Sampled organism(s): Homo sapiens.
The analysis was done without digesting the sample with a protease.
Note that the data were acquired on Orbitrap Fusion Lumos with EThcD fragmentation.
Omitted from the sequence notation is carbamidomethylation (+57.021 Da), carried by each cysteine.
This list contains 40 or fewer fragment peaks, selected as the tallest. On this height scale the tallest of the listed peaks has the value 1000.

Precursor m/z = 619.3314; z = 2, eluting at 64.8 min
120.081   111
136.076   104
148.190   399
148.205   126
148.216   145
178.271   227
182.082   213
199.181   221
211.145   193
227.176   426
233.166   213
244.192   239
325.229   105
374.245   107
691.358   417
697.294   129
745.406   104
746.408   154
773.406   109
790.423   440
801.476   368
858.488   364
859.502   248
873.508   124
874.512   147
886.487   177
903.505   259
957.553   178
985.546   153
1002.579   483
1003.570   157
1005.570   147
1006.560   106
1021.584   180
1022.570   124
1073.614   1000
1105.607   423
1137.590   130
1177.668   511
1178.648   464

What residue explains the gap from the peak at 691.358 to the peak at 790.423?
A residue mass of 99.068, that of valine (V), matches the observed gap of 99.065.

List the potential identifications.
DTFGRPVIVAY, 0.99

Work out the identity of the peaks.
182.08 -> y1 | 874.51 -> y8 | 1021.58 -> y9 | 801.48 -> z7 | 858.49 -> z8 | 1005.57 -> z9 | 773.41 -> b7 | 886.49 -> b8 | 985.55 -> b9 | 691.36 -> c6 | 790.42 -> c7 | 903.51 -> c8 | 1002.58 -> c9 | 1073.61 -> c10 | 1105.61 -> y10-NH3 | 859.50 -> z8+H | 745.41 -> a7 | 957.55 -> a9 | 120.08 -> immonium F | 136.08 -> immonium Y

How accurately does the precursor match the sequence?
The calculated m/z is 619.3324, so the error is -1.6 ppm.

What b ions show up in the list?
b7, b8 and b9.